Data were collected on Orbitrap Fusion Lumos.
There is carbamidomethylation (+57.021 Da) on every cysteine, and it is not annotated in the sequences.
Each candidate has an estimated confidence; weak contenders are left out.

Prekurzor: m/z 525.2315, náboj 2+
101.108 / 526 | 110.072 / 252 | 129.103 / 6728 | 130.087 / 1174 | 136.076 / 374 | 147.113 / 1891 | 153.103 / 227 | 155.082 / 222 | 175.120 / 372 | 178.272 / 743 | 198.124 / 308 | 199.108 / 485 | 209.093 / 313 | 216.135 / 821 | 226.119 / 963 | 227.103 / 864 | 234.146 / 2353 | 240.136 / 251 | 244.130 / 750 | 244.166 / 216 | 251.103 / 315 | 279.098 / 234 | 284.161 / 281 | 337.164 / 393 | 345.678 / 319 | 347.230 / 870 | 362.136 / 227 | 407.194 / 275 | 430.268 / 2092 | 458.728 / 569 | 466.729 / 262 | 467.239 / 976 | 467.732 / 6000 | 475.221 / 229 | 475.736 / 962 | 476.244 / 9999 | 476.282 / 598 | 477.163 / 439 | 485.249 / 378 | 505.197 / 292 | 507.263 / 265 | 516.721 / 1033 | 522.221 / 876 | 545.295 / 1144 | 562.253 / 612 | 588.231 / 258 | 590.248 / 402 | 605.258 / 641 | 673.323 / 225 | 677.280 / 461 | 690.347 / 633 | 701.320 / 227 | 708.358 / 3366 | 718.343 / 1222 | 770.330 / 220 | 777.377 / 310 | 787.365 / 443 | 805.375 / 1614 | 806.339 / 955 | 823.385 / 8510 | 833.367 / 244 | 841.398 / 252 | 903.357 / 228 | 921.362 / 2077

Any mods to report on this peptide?
Modified: yes (phosphorylation on T5).

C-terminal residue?
Lysine (K).

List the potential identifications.
  KDYDT[Phospho]LSK - 99%

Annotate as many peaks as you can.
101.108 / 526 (a1) | 110.072 / 252 (?) | 129.103 / 6728 (y1-H2O) | 130.087 / 1174 (y1-NH3) | 136.076 / 374 (imm(Y)) | 147.113 / 1891 (y1) | 153.103 / 227 (?) | 155.082 / 222 (?) | 175.120 / 372 (?) | 178.272 / 743 (?) | 198.124 / 308 (?) | 199.108 / 485 (?) | 209.093 / 313 (?) | 216.135 / 821 (a2) | 226.119 / 963 (b2-H2O) | 227.103 / 864 (b2-NH3) | 234.146 / 2353 (y2) | 240.136 / 251 (?) | 244.130 / 750 (b2) | 244.166 / 216 (?) | 251.103 / 315 (internal DY-CO) | 279.098 / 234 (internal DY) | 284.161 / 281 (?) | 337.164 / 393 (?) | 345.678 / 319 (?) | 347.230 / 870 (y3) | 362.136 / 227 (?) | 407.194 / 275 (b3) | 430.268 / 2092 (y4-H3PO4) | 458.728 / 569 (?) | 466.729 / 262 (?) | 467.239 / 976 (?) | 467.732 / 6000 (?) | 475.221 / 229 (?) | 475.736 / 962 (?) | 476.244 / 9999 (precursor-H3PO4²⁺) | 476.282 / 598 (?) | 477.163 / 439 (?) | 485.249 / 378 (?) | 505.197 / 292 (b4-NH3) | 507.263 / 265 (?) | 516.721 / 1033 (precursor-NH3²⁺) | 522.221 / 876 (b4) | 545.295 / 1144 (y5-H3PO4) | 562.253 / 612 (?) | 588.231 / 258 (?) | 590.248 / 402 (?) | 605.258 / 641 (b5-H3PO4) | 673.323 / 225 (?) | 677.280 / 461 (?) | 690.347 / 633 (?) | 701.320 / 227 (?) | 708.358 / 3366 (y6-H3PO4) | 718.343 / 1222 (b6-H3PO4) | 770.330 / 220 (?) | 777.377 / 310 (?) | 787.365 / 443 (?) | 805.375 / 1614 (b7-H3PO4) | 806.339 / 955 (y6) | 823.385 / 8510 (y7-H3PO4) | 833.367 / 244 (?) | 841.398 / 252 (?) | 903.357 / 228 (b7) | 921.362 / 2077 (y7)